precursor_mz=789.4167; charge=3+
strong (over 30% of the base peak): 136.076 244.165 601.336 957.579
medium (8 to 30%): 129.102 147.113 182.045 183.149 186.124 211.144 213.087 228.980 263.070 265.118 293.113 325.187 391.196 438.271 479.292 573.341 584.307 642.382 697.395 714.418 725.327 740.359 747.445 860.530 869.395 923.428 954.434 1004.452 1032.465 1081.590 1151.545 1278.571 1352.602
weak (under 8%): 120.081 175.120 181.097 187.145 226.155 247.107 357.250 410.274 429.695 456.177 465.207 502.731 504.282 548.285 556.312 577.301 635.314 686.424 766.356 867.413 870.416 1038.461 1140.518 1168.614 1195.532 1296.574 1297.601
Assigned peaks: 129.102 is y1-H2O, 136.076 is imm Y, 147.113 is y1, 183.149 is internal LP-CO, 186.124 is b2, 211.144 is internal LP, 226.155 is y2-H2O, 244.165 is y2, 247.107 is internal YT-H2O, 265.118 is internal YT, 293.113 is internal YE, 325.187 is internal PLN, 357.250 is y3, 391.196 is internal NLY, 438.271 is internal LPLN, 456.177 is internal YEY, 479.292 is y8(2+), 504.282 is internal LNLY, 577.301 is b5, 601.336 is internal PLNLY, 714.418 is internal PLNLYI, 740.359 is b6, 747.445 is y6, 860.530 is y7, 867.413 is b14(2+), 869.395 is b7, 957.579 is y8, 1032.465 is b8, 1195.532 is b9, 1278.571 is b10-H2O, 1296.574 is b10
Putative peptide: GKVYEYEYYTLPLNLYIPK
Chance of being right: 99%
Modifications: none | Chemical formula: C116H168N22O31 | Monoisotopic mass: 2365.2246 Da | Precursor error: +1.6 ppm | Explained intensity: 65% | Backbone bonds with an ion: 14 of 18 | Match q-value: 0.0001 | Measured neutral mass: 2365.228 Da

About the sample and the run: Digestion of the proteins employed trypsin. Fragment spectra were generated by HCD and measured on Orbitrap Exploris 480.